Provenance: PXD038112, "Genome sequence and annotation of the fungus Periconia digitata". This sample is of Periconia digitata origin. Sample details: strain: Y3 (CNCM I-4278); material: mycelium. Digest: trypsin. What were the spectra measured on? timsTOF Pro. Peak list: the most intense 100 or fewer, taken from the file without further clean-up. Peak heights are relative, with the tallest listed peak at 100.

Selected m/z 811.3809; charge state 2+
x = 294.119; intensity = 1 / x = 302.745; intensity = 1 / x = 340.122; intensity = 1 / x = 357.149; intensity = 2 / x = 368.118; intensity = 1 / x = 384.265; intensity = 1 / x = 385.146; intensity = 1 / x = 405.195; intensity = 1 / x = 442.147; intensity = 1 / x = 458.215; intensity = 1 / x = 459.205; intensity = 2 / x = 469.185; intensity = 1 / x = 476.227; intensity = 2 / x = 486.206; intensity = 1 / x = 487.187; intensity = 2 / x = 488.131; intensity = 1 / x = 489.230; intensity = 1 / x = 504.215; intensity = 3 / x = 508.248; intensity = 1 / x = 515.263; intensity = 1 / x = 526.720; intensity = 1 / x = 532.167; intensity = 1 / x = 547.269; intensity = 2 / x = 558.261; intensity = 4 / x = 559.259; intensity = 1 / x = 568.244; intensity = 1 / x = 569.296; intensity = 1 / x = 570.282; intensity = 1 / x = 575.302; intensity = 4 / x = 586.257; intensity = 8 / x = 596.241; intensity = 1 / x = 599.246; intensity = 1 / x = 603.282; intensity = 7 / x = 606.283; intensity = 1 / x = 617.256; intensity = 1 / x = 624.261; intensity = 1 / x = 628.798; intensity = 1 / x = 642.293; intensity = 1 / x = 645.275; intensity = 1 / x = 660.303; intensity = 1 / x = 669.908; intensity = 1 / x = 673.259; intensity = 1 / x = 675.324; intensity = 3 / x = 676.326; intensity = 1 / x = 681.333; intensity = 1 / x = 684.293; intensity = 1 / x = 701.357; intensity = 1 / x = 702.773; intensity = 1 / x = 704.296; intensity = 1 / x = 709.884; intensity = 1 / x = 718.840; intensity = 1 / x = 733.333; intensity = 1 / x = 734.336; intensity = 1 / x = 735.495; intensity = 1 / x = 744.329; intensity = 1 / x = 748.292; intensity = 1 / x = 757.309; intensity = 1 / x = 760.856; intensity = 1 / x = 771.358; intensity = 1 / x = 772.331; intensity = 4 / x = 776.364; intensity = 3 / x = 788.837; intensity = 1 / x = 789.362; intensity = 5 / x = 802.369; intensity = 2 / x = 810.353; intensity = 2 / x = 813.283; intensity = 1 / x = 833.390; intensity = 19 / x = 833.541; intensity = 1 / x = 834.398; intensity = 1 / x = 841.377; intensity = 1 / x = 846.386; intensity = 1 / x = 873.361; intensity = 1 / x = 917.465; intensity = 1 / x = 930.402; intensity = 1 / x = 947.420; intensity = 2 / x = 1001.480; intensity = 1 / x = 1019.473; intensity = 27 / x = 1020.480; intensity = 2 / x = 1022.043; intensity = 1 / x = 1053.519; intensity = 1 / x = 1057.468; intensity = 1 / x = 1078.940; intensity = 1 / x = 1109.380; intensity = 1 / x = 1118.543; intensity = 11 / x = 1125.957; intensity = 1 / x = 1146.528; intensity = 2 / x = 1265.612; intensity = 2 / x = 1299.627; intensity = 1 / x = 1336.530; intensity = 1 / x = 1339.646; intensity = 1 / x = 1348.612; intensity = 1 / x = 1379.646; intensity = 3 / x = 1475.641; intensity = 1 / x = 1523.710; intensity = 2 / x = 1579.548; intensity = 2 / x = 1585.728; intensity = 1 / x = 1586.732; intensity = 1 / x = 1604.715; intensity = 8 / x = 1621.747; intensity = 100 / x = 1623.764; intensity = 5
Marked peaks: 340.12 [b5-NH3] | 357.15 [b5] | 405.20 [y3] | 458.22 [y4-H2O] | 459.21 [y4-NH3] | 476.23 [y4] | 486.21 [b6-H2O] | 487.19 [b6-NH3] | 504.22 [b6] | 547.27 [y5] | 586.26 [b7-NH3] | 603.28 [b7] | 675.32 [y7] | 676.33 [y7 isotope] | 681.33 [y13-H2O++] | 718.84 [y14++] | 771.36 [b8-H2O] | 772.33 [b8-NH3] | 776.36 [y8] | 789.36 [b8] | 802.37 [p-H2O++] | 833.39 [y9] | 834.40 [y9 isotope] | 846.39 [b9] | 930.40 [b10-NH3] | 947.42 [b10] | 1019.47 [y10] | 1020.48 [y10 isotope] | 1057.47 [b12-H2O] | 1118.54 [y11] | 1146.53 [b13] | 1265.61 [y12] | 1379.65 [y13] | 1475.64 [b16] | 1621.75 [p]
Ranking:
1. GGAGNFVWGTGAAAEEK - 0.99
Calculated monoisotopic mass: 1620.7532 Da
Precursor error: -3.7 ppm
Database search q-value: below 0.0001
From protein: Uncharacterized protein (PDIGIT_LOCUS6146, A0A9W4XLP2)
Taxon: Periconia digitata
Observed mass: 1620.747 Da